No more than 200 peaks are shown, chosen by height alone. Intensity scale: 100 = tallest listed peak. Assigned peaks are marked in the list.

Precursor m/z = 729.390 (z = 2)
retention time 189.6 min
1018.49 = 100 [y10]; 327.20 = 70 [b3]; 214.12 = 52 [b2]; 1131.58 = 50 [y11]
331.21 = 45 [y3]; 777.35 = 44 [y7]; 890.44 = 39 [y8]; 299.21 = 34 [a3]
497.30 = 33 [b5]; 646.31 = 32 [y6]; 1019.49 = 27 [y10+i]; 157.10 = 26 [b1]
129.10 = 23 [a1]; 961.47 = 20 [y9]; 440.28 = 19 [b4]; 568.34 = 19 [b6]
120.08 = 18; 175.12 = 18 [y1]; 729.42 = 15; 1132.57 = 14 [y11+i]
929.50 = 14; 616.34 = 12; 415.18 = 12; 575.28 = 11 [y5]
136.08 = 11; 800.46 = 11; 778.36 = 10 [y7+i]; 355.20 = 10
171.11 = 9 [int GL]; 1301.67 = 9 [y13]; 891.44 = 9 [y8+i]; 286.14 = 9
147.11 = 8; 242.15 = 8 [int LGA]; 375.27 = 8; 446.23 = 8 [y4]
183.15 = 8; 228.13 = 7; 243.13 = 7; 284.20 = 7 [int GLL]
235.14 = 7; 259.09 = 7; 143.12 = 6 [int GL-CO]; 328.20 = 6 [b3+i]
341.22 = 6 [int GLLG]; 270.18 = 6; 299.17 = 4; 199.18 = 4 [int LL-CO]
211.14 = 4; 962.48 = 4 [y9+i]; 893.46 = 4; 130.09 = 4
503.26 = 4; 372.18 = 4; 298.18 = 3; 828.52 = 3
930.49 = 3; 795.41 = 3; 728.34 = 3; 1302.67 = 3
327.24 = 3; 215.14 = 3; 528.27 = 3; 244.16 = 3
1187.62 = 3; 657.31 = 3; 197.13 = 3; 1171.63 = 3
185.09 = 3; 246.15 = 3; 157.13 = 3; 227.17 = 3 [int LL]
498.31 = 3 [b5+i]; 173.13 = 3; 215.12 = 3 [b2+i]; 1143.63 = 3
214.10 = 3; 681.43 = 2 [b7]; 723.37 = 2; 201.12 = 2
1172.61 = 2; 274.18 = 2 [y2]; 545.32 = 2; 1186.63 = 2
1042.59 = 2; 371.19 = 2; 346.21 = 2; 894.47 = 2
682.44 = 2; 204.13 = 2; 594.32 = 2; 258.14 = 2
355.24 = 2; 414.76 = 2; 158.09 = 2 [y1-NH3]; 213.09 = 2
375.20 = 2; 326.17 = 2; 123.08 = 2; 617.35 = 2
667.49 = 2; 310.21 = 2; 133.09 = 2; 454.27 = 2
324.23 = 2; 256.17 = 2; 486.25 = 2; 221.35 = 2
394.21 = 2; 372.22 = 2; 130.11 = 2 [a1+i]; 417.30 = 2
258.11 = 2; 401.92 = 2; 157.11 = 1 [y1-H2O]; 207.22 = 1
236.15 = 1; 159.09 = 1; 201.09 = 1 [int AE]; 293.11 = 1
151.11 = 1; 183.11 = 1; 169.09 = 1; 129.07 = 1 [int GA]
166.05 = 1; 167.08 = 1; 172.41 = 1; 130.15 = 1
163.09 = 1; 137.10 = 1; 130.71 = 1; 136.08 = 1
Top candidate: [Carbamyl]-LGLLGALMAEDGVR (prob. 99%)
Calculated monoisotopic mass: 1456.7708 Da
Explained intensity: 70%
Species: Homo sapiens
Precursor neutral mass: 1456.765 Da

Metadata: In terms of species, the sample is from Homo sapiens. Conditions of this sample: run type: fraction series; strain: HEK293; material: cells; dose: 1 mg peptide; fraction: 01. The proteins had been digested by trypsin. Fragmentation = HCD.